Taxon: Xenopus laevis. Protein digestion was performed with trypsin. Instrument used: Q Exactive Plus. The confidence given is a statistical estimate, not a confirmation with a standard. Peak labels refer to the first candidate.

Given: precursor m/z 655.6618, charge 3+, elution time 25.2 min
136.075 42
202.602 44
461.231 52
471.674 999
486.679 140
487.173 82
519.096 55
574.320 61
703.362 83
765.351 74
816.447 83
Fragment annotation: y4 (461.231), y5 (574.320), y6 (703.362), y7 (816.447), b6 (765.351)
Likeliest peptide: EHEQLQQQQIELDAQK
ID confidence: 0.90
Calculated mass: 1963.9599 Da | Precursor error: +1.8 ppm | Bonds covered: 5 of 15 | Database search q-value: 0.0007